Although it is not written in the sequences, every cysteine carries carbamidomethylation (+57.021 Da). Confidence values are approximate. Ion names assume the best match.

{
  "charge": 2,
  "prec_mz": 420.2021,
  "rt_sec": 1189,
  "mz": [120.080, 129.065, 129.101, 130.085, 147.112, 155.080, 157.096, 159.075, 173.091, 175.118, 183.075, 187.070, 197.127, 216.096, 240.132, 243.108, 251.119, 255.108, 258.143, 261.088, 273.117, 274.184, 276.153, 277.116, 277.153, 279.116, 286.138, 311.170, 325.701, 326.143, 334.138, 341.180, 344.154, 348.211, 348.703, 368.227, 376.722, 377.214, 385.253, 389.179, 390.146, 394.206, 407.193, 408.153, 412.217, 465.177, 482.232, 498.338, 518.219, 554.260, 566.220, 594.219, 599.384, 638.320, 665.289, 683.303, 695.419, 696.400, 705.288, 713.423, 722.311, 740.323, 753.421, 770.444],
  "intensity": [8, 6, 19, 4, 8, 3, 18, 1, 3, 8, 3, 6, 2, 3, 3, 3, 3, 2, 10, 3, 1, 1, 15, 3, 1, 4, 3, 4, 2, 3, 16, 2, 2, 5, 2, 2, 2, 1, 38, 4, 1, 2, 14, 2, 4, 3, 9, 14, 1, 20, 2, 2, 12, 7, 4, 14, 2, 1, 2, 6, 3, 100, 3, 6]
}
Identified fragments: 740.32 -> y6, 554.26 -> y4, 129.10 -> a2, 157.10 -> b2, 334.14 -> int(GEF), 276.15 -> y2, 683.30 -> y5, 407.19 -> y3, 258.14 -> a3, 147.11 -> y1, 120.08 -> immonium F, 187.07 -> int(GE), 665.29 -> y5-H2O, 130.09 -> y1-NH3, 279.12 -> int(FM), 389.18 -> y3-H2O, 277.12 -> int(EF), 251.12 -> int(FM-CO), 286.14 -> b3, 261.09 -> int(ME), 465.18 -> int(GEFM), 722.31 -> y6-H2O, 408.15 -> int(EFM), 390.15 -> int(EFM-H2O), 159.08 -> int(GE-CO)
Proposed peptides:
1. VGEFMEK - 99%
Formula: C37H58N8O12S | Theoretical neutral mass: 838.3895 Da | Mass error: +0.2 ppm | Matched intensity: 62% | Neutral mass: 838.390 Da

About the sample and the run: Proteolytic enzyme: trypsin. Fragmentation: HCD; instrument: Orbitrap Exploris 480.